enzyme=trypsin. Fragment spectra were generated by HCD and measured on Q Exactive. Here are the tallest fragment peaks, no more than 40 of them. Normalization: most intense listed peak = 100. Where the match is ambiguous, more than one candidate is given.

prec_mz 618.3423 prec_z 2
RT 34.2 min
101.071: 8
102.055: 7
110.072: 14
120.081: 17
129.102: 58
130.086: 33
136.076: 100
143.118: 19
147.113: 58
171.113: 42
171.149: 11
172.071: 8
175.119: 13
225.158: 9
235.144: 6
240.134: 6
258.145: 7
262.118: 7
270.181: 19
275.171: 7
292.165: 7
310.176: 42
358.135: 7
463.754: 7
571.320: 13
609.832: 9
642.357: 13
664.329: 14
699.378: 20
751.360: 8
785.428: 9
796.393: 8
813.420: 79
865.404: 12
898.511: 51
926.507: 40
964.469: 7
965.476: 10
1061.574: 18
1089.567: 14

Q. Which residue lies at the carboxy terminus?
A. K, lysine.

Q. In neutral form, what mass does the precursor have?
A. Take the m/z, subtract 1.00728, multiply what remains by 2, and you get 1234.670 Da.

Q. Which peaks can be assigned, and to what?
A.
- 147.113: y1
- 310.176: y2
- 571.320: b5
- 642.357: b6
- 699.378: b7
- 813.420: b8
- 926.507: b9
- 463.754: b9^2+
- 1089.567: b10
- 129.102: y1-18
- 130.086: y1-17
- 292.165: y2-18
- 796.393: b8-17
- 785.428: a8
- 898.511: a9
- 1061.574: a10
- 609.832: p-17^2+
- 172.071: GN internal
- 102.055: E immonium
- 136.076: Y immonium

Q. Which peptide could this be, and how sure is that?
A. RLETAAGNLYK (99%)

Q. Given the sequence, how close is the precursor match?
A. Calculated m/z 618.3408 implies an error of +2.5 ppm.

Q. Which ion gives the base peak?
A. Peak at m/z 136.076, assigned Y immonium: the immonium ion of tyrosine.